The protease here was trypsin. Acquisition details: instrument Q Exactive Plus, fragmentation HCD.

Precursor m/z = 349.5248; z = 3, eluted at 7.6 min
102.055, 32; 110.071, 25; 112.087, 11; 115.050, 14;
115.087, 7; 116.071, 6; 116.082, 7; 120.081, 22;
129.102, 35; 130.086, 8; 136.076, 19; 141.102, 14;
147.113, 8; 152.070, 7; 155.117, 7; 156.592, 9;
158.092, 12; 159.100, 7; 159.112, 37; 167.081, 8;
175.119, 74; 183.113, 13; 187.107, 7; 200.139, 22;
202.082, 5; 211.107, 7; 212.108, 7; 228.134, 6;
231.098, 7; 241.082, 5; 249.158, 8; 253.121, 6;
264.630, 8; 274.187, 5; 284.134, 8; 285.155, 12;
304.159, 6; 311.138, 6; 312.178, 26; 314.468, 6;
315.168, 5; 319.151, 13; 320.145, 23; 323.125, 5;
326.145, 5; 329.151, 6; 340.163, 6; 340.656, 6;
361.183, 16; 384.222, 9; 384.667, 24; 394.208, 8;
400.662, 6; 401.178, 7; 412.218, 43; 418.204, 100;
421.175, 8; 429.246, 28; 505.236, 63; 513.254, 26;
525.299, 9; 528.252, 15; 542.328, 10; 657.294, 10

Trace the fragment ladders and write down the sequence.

A neutral mass of 1045.553 Da follows from the precursor at m/z 349.5248 with charge 3+.

y-ion series, C-terminus onward, starting at 19.018 (water plus a proton):
y1 175.119: +156.101 = R
y2 304.159: +129.040 = E
y3 361.183: +57.024 = G
y4 418.204: +57.021 = G
y5 505.236: +87.032 = S
Delta mass, final y ion to intact peptide (MH+): 541.32 = an unresolved gap

b series (read from the N-terminus; start 1.007, a proton):
b ion 429.246: +428.239 = an unresolved gap
b ion 542.328: +113.082 = L/I

Combined: [gap 428.239]LSGGER. These steps give only the mass of each gap. L stands for leucine or isoleucine, which have the same mass.

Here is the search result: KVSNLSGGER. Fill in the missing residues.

428.239: KVSN, 428.238 by calculation
The peptide's calculated mass is 1045.552 Da.

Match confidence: 99%
Peaks accounted for: 175.119 = y1 +R | 304.159 = y2 +E | 361.183 = y3 +G | 418.204 = y4 +G | 505.236 = y5 +S | 253.121 = y5 2+ | 429.246 = b4 | 542.328 = b5 +L | 158.092 = y1-NH3 | 401.178 = y4-NH3 | 412.218 = b4-NH3 | 525.299 = b5-NH3 | 202.082 = int SGG | 315.168 = int SNL | 102.055 = immonium E | 112.087 = immonium R-NH3